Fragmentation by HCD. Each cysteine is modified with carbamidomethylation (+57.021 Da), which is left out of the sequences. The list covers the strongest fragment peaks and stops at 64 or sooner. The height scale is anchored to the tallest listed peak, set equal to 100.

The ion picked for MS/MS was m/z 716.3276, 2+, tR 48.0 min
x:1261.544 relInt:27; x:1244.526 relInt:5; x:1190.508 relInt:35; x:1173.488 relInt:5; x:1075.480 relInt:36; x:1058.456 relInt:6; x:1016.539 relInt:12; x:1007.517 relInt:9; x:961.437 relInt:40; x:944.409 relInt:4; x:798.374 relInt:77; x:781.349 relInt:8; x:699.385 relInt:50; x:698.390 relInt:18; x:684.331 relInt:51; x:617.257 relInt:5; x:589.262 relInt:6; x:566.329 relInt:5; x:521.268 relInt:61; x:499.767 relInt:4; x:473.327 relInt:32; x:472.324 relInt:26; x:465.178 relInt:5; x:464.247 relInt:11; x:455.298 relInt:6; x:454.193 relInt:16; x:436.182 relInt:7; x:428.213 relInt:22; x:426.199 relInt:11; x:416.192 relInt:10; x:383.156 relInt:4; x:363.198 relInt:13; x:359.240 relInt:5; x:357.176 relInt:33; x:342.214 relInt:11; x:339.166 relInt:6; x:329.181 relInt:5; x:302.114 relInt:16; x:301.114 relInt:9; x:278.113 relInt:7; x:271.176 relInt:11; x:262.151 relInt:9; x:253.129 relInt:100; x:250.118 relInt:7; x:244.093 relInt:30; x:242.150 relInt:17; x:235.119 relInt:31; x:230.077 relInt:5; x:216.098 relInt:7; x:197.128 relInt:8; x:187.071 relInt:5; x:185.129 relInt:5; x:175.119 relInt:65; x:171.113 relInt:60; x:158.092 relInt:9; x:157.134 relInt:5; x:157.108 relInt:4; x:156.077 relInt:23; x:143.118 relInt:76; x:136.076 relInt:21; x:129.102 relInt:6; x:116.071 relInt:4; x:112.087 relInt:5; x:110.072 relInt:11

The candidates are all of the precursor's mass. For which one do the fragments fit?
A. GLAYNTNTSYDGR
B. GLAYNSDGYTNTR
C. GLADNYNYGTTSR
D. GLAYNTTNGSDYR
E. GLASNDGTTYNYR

C fits best.

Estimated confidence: 99%
Fragment matches:
mz,ion
112.087,Imm-R-NH3
136.076,Imm-Y
143.118,a2
157.108,y1-H2O
157.134,int. LA-CO
158.092,y1-NH3
171.113,b2
175.119,y1
185.129,int. LA
187.071,int. AD
230.077,int. DN
242.150,b3
250.118,int. NY-CO
262.151,y2
278.113,int. NY
301.114,int. ADN
329.181,a4
339.166,b4-H2O
357.176,b4
363.198,y3
436.182,int. NYGT
454.193,b5-NH3
464.247,y4
521.268,y5
617.257,b6-NH3
684.331,y6
781.349,y7-NH3
798.374,y7
944.409,y8-NH3
961.437,y8
1058.456,y9-NH3
1075.480,y9
1173.488,y10-NH3
1190.508,y10
1244.526,y11-NH3
1261.544,y11